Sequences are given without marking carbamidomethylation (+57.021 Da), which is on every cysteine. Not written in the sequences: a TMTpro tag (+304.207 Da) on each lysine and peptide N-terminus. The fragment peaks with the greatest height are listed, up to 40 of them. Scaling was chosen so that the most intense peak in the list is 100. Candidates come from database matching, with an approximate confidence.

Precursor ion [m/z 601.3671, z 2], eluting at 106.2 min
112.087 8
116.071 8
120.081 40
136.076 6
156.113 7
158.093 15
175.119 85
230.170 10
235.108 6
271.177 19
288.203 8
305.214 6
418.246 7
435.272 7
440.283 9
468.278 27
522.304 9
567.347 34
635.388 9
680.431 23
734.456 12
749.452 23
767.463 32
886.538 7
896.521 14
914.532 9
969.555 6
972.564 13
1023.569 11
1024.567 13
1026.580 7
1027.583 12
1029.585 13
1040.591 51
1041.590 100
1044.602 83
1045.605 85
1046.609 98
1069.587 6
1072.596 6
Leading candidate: YVLSFLR (very strong)
Monoisotopic mass: 1200.7191 Da; Mass error: +0.4 ppm; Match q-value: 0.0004; Source protein: BTB/POZ domain-containing protein KCTD15 (KCTD15, Q96SI1); Residues: 112-118; Protein's organism: Homo sapiens
Ions assigned: 112.087 Imm-R-NH3; 120.081 Imm-F; 136.076 Imm-Y; 158.093 y1-NH3; 175.119 y1; 235.108 int. SF; 271.177 y2-NH3; 288.203 y2; 305.214 tag ion; 418.246 y3-NH3; 435.272 y3; 440.283 a1; 468.278 b1; 522.304 y4; 567.347 b2; 635.388 y5; 680.431 b3; 734.456 y6; 749.452 b4-H2O; 767.463 b4; 886.538 a5; 896.521 b5-H2O; 914.532 b5

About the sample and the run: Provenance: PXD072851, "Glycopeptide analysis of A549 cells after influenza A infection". Sample details: organism: Homo sapiens; influenza A virus; strain: A549; material: cells; fraction: F13. The protease here was trypsin. The spectra were recorded with HCD fragmentation.